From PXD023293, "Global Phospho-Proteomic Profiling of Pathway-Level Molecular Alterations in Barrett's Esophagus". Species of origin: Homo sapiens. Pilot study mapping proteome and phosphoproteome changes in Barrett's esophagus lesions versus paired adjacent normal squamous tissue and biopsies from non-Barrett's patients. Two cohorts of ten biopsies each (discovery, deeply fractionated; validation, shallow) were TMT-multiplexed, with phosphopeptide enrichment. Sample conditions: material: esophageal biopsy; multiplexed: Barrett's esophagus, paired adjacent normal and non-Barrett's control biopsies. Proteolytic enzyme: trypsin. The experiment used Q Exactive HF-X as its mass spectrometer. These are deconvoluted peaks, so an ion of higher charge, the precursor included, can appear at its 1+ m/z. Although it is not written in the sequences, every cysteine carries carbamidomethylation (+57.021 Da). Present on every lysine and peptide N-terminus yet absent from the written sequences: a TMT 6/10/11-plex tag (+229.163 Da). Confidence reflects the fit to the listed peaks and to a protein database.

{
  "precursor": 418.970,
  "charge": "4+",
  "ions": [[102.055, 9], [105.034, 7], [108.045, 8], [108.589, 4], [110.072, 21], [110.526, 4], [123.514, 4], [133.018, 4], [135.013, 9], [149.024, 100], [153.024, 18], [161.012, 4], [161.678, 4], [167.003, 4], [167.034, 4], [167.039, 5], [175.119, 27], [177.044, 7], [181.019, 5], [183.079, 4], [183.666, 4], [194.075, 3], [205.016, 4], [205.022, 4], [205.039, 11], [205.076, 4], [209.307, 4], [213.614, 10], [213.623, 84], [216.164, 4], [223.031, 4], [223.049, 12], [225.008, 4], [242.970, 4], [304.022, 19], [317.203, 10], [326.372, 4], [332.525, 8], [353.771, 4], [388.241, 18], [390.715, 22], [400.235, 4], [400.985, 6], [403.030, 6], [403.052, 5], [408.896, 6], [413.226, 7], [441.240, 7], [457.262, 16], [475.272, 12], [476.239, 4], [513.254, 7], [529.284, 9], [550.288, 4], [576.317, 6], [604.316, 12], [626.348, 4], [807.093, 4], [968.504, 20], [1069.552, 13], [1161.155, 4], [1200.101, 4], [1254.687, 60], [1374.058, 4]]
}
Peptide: SASETSTPHNTRR (very high)
Elemental formula: C64[13C]4H114N23[15N]O25
Calculated mass: 1671.8491 Da
Bonds covered: 8 of 12
Protein match: PDZ domain-containing protein 2 (PDZD2, O15018)
Species: Homo sapiens
Observed mass: 1671.851 Da
Residues whose order the peaks leave open: P8-R12
Marked peaks: 175.119 -> y(1)+, 390.715 -> y(6)++, 441.240 -> y(7)++, 968.504 -> y(8)+, 1069.552 -> y(9)+, 317.203 -> b(1)+, 388.241 -> b(2)+, 475.272 -> b(3)+, 604.316 -> b(4)+, 529.284 -> y(4)-NH3+, 476.239 -> y(8)-NH3++, 457.262 -> b(3)-H2O+, 576.317 -> a(4)+, 102.055 -> Imm-E, 110.072 -> Imm-H